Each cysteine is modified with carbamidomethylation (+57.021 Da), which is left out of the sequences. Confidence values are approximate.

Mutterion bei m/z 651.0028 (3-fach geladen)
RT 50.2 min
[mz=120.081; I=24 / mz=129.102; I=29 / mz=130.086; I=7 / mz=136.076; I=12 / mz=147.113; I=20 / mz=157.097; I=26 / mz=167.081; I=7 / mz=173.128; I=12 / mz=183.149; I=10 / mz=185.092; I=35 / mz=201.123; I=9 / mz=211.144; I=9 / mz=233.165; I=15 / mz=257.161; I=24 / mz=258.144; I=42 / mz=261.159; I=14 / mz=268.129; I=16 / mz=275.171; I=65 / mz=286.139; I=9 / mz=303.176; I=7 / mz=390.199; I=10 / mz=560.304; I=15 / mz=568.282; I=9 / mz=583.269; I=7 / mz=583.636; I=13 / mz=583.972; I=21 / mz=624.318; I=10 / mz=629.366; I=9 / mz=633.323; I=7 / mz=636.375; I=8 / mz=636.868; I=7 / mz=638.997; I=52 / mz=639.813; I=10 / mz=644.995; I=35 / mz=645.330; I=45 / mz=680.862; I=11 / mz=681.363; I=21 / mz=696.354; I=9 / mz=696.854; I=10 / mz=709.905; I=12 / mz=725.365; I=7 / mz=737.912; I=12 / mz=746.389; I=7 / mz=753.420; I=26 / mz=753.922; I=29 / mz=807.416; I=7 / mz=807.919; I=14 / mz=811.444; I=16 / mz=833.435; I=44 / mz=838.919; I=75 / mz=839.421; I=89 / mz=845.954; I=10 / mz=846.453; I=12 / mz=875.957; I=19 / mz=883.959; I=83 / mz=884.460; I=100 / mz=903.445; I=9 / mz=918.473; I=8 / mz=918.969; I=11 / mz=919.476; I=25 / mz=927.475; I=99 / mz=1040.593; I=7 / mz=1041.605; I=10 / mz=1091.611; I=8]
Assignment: PSTCSFSIERILGLDQK (prob. 99%)
Mods: only the fixed ones
Mass error: -0.8 ppm
Explained intensity: 73%
Bonds covered: 12 of 16
Order not fixed by the main ion series: S7-R10, G13-L14
Marked peaks:
m/z 884.460: y15++ 13C
m/z 927.475: y16++
m/z 839.421: b15++ 13C
m/z 883.959: y15++
m/z 838.919: b15++
m/z 275.171: y2+
m/z 645.330: prec-NH3+++
m/z 833.435: y14++
m/z 258.144: a3+
m/z 644.995: prec-H2O+++
m/z 185.092: b2+
m/z 129.102: y1-H2O+
m/z 753.922: y13++ 13C
m/z 753.420: y13++
m/z 157.097: a2+
m/z 120.081: imm(F)
m/z 257.161: y2-H2O+
m/z 147.113: y1+
m/z 268.129: b3-H2O+
m/z 560.304: y5+
m/z 709.905: y12++
m/z 173.128: internal SI-CO
m/z 918.969: y16-NH3++
m/z 639.813: b11++
m/z 390.199: y3+
m/z 696.854: b12++ 13C
m/z 201.123: internal SI
m/z 286.139: b3+
m/z 696.354: b12++
m/z 636.375: y11++
m/z 918.473: y16-H2O++
m/z 130.086: y1-NH3+
m/z 583.269: b10++
m/z 167.081: b2-H2O+

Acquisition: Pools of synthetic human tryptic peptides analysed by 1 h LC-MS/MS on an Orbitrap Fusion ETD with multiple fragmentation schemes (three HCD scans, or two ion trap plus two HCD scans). Experimental condition: run type: standard. MS2 fragmentation method: HCD. No biological sample was used; the peptides were synthesised.